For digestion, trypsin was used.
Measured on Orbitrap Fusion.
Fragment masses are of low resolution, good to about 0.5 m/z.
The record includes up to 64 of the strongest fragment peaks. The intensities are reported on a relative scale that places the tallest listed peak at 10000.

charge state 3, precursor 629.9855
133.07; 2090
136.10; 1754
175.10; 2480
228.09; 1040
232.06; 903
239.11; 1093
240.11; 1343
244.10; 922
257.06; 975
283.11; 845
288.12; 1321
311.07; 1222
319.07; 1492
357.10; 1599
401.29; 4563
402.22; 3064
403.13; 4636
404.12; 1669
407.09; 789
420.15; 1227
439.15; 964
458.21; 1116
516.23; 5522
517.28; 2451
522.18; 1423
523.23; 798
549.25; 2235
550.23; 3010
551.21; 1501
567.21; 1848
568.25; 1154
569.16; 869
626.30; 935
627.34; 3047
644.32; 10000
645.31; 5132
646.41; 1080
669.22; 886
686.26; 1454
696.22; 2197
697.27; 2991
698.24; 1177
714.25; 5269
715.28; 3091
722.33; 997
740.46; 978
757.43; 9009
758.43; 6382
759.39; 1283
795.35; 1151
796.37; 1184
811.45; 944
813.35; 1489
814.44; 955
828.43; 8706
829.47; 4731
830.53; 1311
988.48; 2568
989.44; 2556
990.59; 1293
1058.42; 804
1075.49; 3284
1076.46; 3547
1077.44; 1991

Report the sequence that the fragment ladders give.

The precursor at m/z 629.9855 with charge 3+ has a neutral mass of 1886.935 Da.

Start at 19.018 (water plus a proton) and follow the y series from the C-terminus:
y1 175.10: +156.08 = R
y2 288.12: +113.02 = L/I
y3 401.29: +113.17 = L/I
y4 516.23: +114.94 = D
y5 644.32: +128.09 = K/Q
y6 757.43: +113.11 = L/I
y7 828.43: +71.00 = A
y8 988.48: +160.05 = C(+57.02)
y9 1075.49: +87.01 = S
Interval from the last y ion to the full peptide (MH+): 812.45 = residues not identified by this step

b series, N-terminal residue first, counted from a proton (1.007):
b2 257.06: +256.05 = maybe K/Q + K/Q
b3 420.15: +163.09 = Y
b4 567.21: +147.06 = F
b5 714.25: +147.04 = F
b6 813.35: +99.10 = V

Combined: <gap 256.05>YFFVSC(+57.02)AL(K/Q)DLLR. These steps give only the mass of each gap. I and L are not distinguished.

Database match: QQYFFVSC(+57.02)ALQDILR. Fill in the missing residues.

- QQ: calculated 256.117, observed 256.05
The whole peptide comes to 1886.935 Da, against 1886.935 measured.

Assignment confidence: secure
Fragment ions:
immonium Y: 136.10
y1: 175.10
b2-H2O: 239.11
b2: 257.06
y2: 288.12
y3: 401.29
b3-NH3: 403.13
b3-NH3 13C: 404.12
b6^2+: 407.09
b3: 420.15
y4: 516.23
y4 13C: 517.28
b4-H2O: 549.25
b4-NH3: 550.23
b4: 567.21
y5-H2O: 626.30
y5-NH3: 627.34
y5: 644.32
y5 13C: 645.31
a5: 686.26
b5-H2O: 696.22
b5-NH3: 697.27
b5-NH3 13C: 698.24
b5: 714.25
b5 13C: 715.28
y6: 757.43
b6-H2O: 795.35
b6-NH3: 796.37
y7-NH3: 811.45
b6: 813.35
b6 13C: 814.44
y7: 828.43
y7 13C: 829.47
y8: 988.48
y9: 1075.49